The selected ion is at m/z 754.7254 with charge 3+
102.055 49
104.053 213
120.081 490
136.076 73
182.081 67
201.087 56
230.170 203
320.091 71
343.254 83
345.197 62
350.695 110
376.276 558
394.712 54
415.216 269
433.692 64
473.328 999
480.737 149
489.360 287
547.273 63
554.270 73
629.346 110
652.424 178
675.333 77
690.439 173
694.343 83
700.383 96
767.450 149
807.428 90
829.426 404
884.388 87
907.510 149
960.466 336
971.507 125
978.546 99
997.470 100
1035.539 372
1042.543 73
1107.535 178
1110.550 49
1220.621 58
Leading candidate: (tmt)-AEAQAEMFLAGM(ox)DYIK(tmt)
Chance of being right: 99%
Modifications: a TMT 6/10/11-plex tag on the N-terminus, oxidation on M12 and a TMT 6/10/11-plex tag on K16; Molecular formula: C95[13C]8H162N20[15N]2O30S2; Monoisotopic mass: 2261.1478 Da; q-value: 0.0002; Observed mass: 2261.154 Da; Residues whose order the peaks leave open: A1-Q4, G11-M12
Peak identities:
102.06,E immonium
104.05,M immonium
120.08,F immonium
136.08,Y immonium
201.09,internal EA
230.17,cleaved tag
320.09,internal GM(ox)D
376.28,y1
489.36,y2
629.35,b4
652.42,y3
700.38,b5
767.45,y4
829.43,b6
907.51,y6-CH4SO
960.47,b7
971.51,y6
978.55,y7-CH4SO
1042.54,y7
1107.54,b8
1220.62,b9

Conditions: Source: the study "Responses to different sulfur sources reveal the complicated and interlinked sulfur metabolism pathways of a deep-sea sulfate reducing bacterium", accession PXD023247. Sample: Oceanidesulfovibrio marinus. Sample details: run type: fraction series; strain: CS1; material: cells. Cleavage enzyme: trypsin. The peptide ions were fragmented by HCD; the mass spectrometer was Q Exactive Plus.